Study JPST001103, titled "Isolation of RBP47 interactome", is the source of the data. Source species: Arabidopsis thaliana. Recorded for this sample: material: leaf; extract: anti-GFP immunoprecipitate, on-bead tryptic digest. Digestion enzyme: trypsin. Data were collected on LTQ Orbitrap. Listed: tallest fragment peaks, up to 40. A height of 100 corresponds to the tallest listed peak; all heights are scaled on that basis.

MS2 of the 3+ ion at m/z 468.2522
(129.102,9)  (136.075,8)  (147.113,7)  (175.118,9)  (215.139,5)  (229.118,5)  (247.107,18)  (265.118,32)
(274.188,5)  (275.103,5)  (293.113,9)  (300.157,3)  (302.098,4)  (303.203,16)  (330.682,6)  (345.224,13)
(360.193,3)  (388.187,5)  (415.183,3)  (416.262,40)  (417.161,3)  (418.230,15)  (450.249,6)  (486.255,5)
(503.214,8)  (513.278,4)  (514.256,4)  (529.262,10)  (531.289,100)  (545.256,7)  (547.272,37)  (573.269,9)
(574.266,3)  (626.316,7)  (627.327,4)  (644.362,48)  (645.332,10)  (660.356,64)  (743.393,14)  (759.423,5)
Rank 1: VKETDAVIEDGVK, probability 99%
Modified residues: none; Elemental formula: C60H103N15O23; Intensity explained: 35%; Cleavages seen: 6 of 12; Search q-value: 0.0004; Precursor neutral mass: 1401.735 Da; Residues the ladder does not order: V1-A6, G11-V12
Ions assigned: y1-18 = 129.10, y1 = 147.11, int(EDG) = 302.10, y3 = 303.20, y6^2+ = 330.68, int(IEDG) = 415.18, int(ETDA) = 417.16, y4 = 418.23, y5-18 = 529.26, y5 = 547.27, b6-18 = 626.32, y6 = 660.36, b7 = 743.39, y7 = 759.42